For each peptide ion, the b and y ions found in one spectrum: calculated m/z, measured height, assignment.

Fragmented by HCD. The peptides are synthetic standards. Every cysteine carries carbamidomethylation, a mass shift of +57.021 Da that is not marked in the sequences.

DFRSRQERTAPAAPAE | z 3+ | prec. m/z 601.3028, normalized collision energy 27
148.060 19 y1
219.098 7 y2
316.150 72 y3
331.672 4 b5++
387.187 5 y4
460.223 4 b7++
555.277 2 y6
624.316 5 b10++
692.352 2 y13++
708.361 9 b12++
743.879 100 b13++
827.924 14 b15++

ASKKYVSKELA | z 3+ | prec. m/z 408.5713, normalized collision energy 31
159.076 29 b2
203.139 31 y2
274.158 7 y5++
287.171 6 b3
332.182 8 y3
339.203 17 b6++
415.266 17 b4
446.766 28 b8++
460.277 22 y4
469.271 22 y8++
511.287 64 b9++
533.319 36 y9++
547.309 100 y5
567.830 33 b10++
576.835 58 y10++
578.330 27 b5
646.377 27 y6
677.398 13 b6
764.430 6 b7
809.440 17 y7
937.535 15 y8

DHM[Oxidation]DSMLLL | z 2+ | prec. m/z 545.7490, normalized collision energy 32
132.102 32 y1
245.186 45 y2
253.093 8 b2
301.597 4 b5++
400.129 9 b3
515.155 9 b4
602.188 35 b5
733.228 84 b6
846.312 100 b7
959.396 10 b8

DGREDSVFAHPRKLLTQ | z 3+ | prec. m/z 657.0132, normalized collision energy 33
147.076 100 y1
173.056 2 b2
248.124 49 y2
329.157 4 b3
361.208 2 y3
428.274 8 y7++
453.701 2 b8++
458.199 7 b4
496.804 13 y8++
532.322 4 y9++
557.749 14 b10++
573.226 28 b5
605.856 3 y10++
655.391 3 y11++
660.258 19 b6
684.326 6 b12++
698.907 7 y12++
748.374 21 b13++
756.420 3 y13++
758.488 3 y6
759.327 37 b7
804.916 31 b14++
820.941 7 y14++
855.541 86 y7
861.458 41 b15++
906.395 27 b8
911.982 14 b16++
977.432 64 b9
992.600 12 y8
1063.637 6 y9
1114.491 8 b10

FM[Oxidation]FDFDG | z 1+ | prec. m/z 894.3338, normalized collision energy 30
191.066 3 y2
295.111 100 b2
338.135 13 y3
442.180 14 b3
453.162 1 y4
557.206 34 b4
600.230 5 y5
704.275 2 b5
819.302 2 b6

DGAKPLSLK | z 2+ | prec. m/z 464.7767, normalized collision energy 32
147.113 61 y1
173.056 23 b2
244.093 8 b3
260.197 12 y2
343.234 11 y6++
347.229 16 y3
372.188 5 b4
378.753 2 y7++
407.263 64 y8++
460.313 5 y4
557.366 100 y5
582.325 8 b6
669.357 22 b7
685.461 20 y6
756.498 5 y7
782.441 11 b8

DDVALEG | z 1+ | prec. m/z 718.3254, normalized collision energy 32
205.082 7 y2
231.061 7 b2
318.166 10 y3
330.130 68 b3
401.167 100 b4
514.251 21 b5
643.293 8 b6

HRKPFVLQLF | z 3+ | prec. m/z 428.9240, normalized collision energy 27
166.086 65 y1
279.170 10 y2
294.167 4 b2
383.230 8 b6++
439.772 24 b7++
496.302 8 y8++
503.801 100 b8++
560.343 60 b9++
666.383 1 b5
765.452 4 b6
878.536 3 b7
991.598 2 y8
1006.594 2 b8

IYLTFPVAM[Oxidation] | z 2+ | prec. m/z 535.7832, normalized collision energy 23
166.053 65 y1
237.090 60 y2
277.155 33 b2
390.239 13 b3
433.212 100 y4
491.286 9 b4
580.280 20 y5
638.355 18 b5
681.328 11 y6
794.412 19 y7
834.476 12 b7
905.513 6 b8

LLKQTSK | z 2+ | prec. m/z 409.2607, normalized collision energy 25
147.113 7 y1
227.175 17 b2
234.145 3 y2
296.177 12 y5++
335.193 6 y3
352.719 26 y6++
463.251 17 y4
483.329 2 b4
584.377 2 b5
591.346 100 y5
671.409 2 b6
704.430 33 y6

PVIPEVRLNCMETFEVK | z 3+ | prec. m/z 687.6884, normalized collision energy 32
147.113 26 y1
197.128 78 b2
246.181 17 y2
310.213 14 b3
375.224 4 y3
522.292 4 y4
589.821 2 b10++
623.340 6 y5
752.383 2 y6
763.379 12 y12++
770.387 2 b13++
827.900 4 y13++
876.426 100 y14++
883.423 3 y7
932.968 27 y15++
982.503 10 y16++
1178.635 3 b10

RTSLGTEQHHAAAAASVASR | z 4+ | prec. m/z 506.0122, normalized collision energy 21
216.632 2 y4++
260.148 4 y5++
262.151 3 y2
295.666 2 y6++
333.188 14 y3
430.550 4 b12+++
432.257 6 y4
454.229 7 b13+++
477.908 13 b14+++
501.587 10 b15+++
505.754 36 b9++
506.270 100 y11++
519.289 13 y5
530.597 5 b16+++
590.326 5 y6
609.802 1 b11++
645.321 3 b12++
661.363 1 y7
680.839 5 b13++
716.358 12 b14++
751.877 8 b15++
795.393 5 b16++

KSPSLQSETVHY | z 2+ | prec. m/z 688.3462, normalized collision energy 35
182.081 3 y1
216.134 15 b2
319.140 100 y2
418.208 8 y3
519.256 8 y4
580.783 27 y10++
597.809 4 b11++
624.299 6 y11++
641.362 2 b6
648.299 4 y5
735.331 16 y6
857.436 2 b8
863.389 8 y7
958.484 5 b9
976.473 8 y8
1057.552 9 b10
1063.505 10 y9
1160.558 9 y10